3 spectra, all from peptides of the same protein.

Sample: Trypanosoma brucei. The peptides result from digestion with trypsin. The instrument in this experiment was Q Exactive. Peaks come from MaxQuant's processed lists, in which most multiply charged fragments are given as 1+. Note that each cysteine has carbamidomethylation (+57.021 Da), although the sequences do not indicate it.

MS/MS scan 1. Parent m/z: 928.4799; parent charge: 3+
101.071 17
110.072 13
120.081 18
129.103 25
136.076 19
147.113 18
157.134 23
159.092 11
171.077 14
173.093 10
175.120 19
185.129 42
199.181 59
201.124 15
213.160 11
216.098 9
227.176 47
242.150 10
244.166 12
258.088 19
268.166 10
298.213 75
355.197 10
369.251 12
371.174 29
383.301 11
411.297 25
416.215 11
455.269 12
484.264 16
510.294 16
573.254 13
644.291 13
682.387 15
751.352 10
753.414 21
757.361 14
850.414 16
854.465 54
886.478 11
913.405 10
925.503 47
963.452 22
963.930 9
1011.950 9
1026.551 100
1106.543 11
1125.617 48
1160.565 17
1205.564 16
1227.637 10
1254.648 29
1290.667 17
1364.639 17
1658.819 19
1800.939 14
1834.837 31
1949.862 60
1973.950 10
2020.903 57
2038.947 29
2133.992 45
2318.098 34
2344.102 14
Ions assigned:
- y1, 147.113
- y4, 510.294
- y6, 682.387
- y7, 753.414
- y8, 854.465
- y9, 925.503
- y10, 1026.551
- y11, 1125.617
- y12, 1254.648
- b6, 573.254
- b7, 644.291
- b16, 1658.819
- y1-H2O, 129.103
- y25-NH3++, 1290.667
- LSSQ internal, 416.215
- Imm-Q, 101.071
- Imm-Y, 136.076
Putative peptide: ADSGLEALKQTLSSQEVTATATASYLK - high

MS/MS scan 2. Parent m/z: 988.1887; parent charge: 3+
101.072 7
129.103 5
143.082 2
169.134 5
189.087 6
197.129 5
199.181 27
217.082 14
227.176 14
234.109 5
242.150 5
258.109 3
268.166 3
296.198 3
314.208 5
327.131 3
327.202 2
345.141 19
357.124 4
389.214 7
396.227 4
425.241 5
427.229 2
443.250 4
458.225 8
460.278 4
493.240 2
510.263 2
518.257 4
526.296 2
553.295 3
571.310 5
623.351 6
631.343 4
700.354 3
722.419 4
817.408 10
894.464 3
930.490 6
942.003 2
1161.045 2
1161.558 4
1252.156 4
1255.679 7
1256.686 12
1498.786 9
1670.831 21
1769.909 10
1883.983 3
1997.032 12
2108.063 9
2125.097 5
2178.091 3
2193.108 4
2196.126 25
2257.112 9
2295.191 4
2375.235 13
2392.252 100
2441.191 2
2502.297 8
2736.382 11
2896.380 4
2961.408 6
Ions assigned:
- y4, 389.214
- y5, 518.257
- y6, 631.343
- y8, 817.408
- y9, 930.490
- y12, 1256.686
- y14, 1498.786
- y16, 1670.831
- y17, 1769.909
- y18++, 942.003
- y19, 1997.032
- y20, 2125.097
- y21, 2196.126
- y22, 2295.191
- y23, 2392.252
- y26, 2736.382
- b2, 227.176
- b3, 314.208
- b4, 443.250
- b5, 571.310
- y1-H2O, 129.103
- y20-NH3, 2108.063
- y23-NH3, 2375.235
- y24-H2O, 2502.297
- b3-H2O, 296.198
- b4-H2O, 425.241
- b5-H2O, 553.295
- a2, 199.181
- PV-CO internal, 169.134
- SE-CO internal, 189.087
- PV internal, 197.129
- SE internal, 217.082
- EQ internal, 258.109
- PVA internal, 268.166
- SEQ-H2O internal, 327.131
- NLV internal, 327.202
- SEQ internal, 345.141
- QPVA internal, 396.227
- AQNL internal, 427.229
- ISEQ internal, 458.225
- PVAQNL internal, 623.351
- Imm-Q, 101.072
Putative peptide: LISEQPVAQNLVGDNQPTKLGELEGNAK - high

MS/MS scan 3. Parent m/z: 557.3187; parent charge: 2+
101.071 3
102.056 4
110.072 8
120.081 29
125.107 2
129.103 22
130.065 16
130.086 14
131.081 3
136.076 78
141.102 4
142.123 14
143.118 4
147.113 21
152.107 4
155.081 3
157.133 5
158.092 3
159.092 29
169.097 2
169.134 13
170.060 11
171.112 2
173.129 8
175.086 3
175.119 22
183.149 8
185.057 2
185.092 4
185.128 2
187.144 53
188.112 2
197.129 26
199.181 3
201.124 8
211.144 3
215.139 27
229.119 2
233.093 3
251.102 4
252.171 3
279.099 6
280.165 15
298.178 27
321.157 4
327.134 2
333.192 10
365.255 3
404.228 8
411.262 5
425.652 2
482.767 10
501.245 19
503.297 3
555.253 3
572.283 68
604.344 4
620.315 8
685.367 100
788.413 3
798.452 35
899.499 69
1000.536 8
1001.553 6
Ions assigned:
- y1, 175.119
- y3, 501.245
- y4, 572.283
- y5, 685.367
- y6, 798.452
- y7, 899.499
- b2, 215.139
- y1-NH3, 158.092
- y2-NH3, 321.157
- y4-NH3, 555.253
- b2-H2O, 197.129
- b3-H2O, 298.178
- b4-H2O, 411.262
- a2, 187.144
- LA-CO internal, 157.133
- LA internal, 185.128
- YY internal, 327.134
- Imm-Y, 136.076
Putative peptide: LTTILAYYR - high

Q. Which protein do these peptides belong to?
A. Variant surface glycoprotein MITAT 1.2 (P26332).

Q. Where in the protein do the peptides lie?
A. ADSGLEALKQTLSSQEVTATATASYLK (102-128), LISEQPVAQNLVGDNQPTKLGELEGNAK (341-368), LTTILAYYR (369-377).

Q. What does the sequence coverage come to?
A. The protein has 476 residues and they cover 64 of them (13%).